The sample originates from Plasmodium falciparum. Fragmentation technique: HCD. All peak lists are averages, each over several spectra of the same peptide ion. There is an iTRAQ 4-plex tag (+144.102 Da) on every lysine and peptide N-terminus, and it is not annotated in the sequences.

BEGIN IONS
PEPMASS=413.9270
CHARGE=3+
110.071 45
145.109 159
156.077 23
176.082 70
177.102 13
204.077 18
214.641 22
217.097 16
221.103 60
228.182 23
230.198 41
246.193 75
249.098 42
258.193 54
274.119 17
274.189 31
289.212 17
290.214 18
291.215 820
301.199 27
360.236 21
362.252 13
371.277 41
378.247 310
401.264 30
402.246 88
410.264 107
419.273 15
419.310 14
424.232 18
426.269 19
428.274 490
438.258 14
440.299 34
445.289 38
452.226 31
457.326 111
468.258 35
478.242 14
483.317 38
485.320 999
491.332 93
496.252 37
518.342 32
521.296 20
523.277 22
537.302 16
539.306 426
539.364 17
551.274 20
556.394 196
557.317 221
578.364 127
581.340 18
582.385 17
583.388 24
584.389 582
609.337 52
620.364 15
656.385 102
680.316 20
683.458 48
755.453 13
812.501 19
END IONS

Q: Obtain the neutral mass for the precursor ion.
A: The m/z less the proton mass (1.00728), all multiplied by 3, is 1238.759 Da.

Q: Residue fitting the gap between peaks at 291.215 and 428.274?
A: gap=137.059; residue=histidine (H); residue mass=137.059

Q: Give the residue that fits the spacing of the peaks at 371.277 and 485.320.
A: The difference is 114.043, which corresponds to asparagine (N), residue mass 114.043.

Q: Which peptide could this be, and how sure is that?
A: ILNVVEHK
ID confidence: 0.99
Alternative assignments: none

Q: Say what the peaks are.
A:
110.071,immonium H
145.109,intact tag
214.641,y2++
230.198,a1
258.193,b1
274.189,y1-NH3
291.215,y1
371.277,b2
410.264,y2-H2O
426.269,internal LNVV
428.274,y2
457.326,a3
485.320,b3
539.306,y3-H2O
556.394,a4
557.317,y3
584.389,b4
656.385,y4
683.458,b5
755.453,y5
812.501,b6

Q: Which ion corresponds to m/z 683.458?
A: The peak at m/z 683.458 is assigned to b5, which represents the first 5 residues (ILNVV), charge 1+.